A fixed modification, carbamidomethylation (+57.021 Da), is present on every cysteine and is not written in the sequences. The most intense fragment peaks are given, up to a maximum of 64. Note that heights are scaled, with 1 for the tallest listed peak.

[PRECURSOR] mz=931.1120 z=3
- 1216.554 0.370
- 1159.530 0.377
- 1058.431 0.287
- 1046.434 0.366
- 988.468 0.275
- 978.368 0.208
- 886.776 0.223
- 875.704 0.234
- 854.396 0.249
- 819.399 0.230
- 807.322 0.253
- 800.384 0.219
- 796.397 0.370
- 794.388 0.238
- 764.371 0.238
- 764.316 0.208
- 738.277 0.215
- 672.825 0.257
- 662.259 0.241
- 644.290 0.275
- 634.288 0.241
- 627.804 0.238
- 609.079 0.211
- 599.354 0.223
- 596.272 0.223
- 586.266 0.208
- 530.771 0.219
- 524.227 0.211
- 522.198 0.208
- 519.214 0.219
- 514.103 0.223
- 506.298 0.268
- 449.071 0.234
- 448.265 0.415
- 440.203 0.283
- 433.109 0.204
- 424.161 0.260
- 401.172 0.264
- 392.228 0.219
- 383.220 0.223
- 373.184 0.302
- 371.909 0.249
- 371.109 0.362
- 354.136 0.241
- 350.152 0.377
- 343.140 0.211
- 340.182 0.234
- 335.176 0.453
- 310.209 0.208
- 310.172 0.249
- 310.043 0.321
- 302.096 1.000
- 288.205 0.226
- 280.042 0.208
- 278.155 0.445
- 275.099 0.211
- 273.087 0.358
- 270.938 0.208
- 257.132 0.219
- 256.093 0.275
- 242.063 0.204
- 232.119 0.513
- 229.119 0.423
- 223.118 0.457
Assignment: ADDVENYGTVIGIDLGTTYSCVAVMK 0.90
Elemental formula: C120H191N29O43S2
Monoisotopic mass: 2790.3092 Da
Intensity explained: 21%
From protein: Endoplasmic reticulum chaperone BiP (KAR2, P16474)
Precursor neutral mass: 2790.314 Da
Cleavage: one end was not made by the enzyme
Order not fixed by the main ion series: A1-D3, E5-Y7, G8-L15, T17-Y19, S20-V22, A23-V24, M25-K26
Fragment annotation: 278.16 y2, 302.10 b3, 401.17 b4, 448.27 y4, 794.39 y7, 807.32 b7, 1046.43 b10-H2O, 1159.53 y10, 1216.55 y11

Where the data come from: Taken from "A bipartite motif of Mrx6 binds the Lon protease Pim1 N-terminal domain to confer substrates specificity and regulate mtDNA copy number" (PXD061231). The material is from Saccharomyces cerevisiae. Sample conditions: material: mitochondria. The protease used was trypsin. What were the spectra measured on? impact II. Multiply charged fragments may be listed at their singly charged m/z, since the data were charge-deconvoluted.